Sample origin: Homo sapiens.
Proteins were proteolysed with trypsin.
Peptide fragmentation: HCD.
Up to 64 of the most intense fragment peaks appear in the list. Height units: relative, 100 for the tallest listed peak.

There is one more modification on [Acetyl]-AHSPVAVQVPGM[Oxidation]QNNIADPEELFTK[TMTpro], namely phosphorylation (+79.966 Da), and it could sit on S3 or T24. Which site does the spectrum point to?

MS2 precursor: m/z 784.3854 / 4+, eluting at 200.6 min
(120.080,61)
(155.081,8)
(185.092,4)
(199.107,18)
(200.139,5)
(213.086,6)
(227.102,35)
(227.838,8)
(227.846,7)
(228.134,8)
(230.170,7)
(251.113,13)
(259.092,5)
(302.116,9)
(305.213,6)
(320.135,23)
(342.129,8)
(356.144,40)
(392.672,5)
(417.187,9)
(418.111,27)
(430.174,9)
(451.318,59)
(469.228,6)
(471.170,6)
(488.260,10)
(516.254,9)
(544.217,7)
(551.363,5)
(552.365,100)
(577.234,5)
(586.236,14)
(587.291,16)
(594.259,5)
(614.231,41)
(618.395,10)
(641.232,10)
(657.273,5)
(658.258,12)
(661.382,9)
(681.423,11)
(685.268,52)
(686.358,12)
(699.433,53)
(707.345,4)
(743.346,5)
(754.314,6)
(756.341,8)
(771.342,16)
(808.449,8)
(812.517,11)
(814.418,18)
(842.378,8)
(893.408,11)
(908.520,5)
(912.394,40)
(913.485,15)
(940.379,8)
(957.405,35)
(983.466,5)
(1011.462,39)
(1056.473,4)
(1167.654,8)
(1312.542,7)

The residue carrying it is S3: [Acetyl]-AHS[Phospho]PVAVQVPGM[Oxidation]QNNIADPEELFTK[TMTpro]. On the basis of y2 at 552.365, b6 at 685.268 and y3 at 699.433, the site that fits is S3, not T24.

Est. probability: 99%
Marked peaks:
120.080  imm F
155.081  internal PG
185.092  internal DP-CO
199.107  internal PE-CO
200.139  internal VQ-CO
213.086  internal DP
227.102  internal PE
228.134  internal VQ
251.113  b2
259.092  internal EE
302.116  internal PGM[Oxidation]
305.213  tag ion
320.135  b3-H3PO4
342.129  internal DPE
356.144  internal PEE
392.672  b7++
417.187  b4-H3PO4
418.111  b3
430.174  internal PGM[Oxidation]Q
451.318  y1
469.228  internal PEEL
471.170  internal DPEE
516.254  b5-H3PO4
544.217  internal PGM[Oxidation]QN
552.365  y2
586.236  a5
587.291  b6-H3PO4
614.231  b5
657.273  a6
658.258  internal PGM[Oxidation]QNN
681.423  y3-H2O
685.268  b6
686.358  b7-H3PO4
699.433  y3
812.517  y4
814.418  b8-H3PO4
912.394  b8
913.485  b9-H3PO4
983.466  a9
1011.462  b9
1167.654  y7